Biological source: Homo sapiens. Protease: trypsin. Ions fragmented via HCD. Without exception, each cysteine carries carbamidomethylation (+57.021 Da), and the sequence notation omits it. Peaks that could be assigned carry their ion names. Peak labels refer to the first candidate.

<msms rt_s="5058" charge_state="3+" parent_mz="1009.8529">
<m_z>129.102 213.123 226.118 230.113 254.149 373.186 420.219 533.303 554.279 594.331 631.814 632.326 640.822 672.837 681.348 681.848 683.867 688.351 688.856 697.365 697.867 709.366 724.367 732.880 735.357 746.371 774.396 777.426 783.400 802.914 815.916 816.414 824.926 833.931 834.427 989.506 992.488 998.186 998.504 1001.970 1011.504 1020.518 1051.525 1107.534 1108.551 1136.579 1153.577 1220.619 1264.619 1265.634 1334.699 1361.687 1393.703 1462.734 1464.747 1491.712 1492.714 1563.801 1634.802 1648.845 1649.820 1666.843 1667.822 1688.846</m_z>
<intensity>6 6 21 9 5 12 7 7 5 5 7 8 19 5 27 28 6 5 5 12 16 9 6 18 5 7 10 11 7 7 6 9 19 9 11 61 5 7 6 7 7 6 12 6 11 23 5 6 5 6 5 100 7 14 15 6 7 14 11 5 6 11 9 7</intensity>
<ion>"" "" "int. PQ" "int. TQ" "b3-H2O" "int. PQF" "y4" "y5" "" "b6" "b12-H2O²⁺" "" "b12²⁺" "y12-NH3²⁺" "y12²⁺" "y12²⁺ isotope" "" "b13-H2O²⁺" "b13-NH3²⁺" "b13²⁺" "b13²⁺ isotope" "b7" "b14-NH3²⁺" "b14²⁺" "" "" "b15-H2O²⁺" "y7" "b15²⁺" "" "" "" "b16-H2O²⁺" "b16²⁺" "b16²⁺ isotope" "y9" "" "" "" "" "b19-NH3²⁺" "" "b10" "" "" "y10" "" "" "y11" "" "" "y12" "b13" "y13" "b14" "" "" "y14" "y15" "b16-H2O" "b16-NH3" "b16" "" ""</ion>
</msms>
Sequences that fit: {"GTLKGHN[Deamidated]GWVTQIATTPQFPDMILSASR": 0.99}
PTMs: deamidation on N7
Molecular formula: C134H211N37O41S
Calculated mass: 3026.5284 Da
Precursor error: +2.8 ppm
Explained intensity: 78%
Bonds covered: 14 of 27
Protein: Small ribosomal subunit protein RACK1 (RACK1, P63244)
Observed mass: 3026.537 Da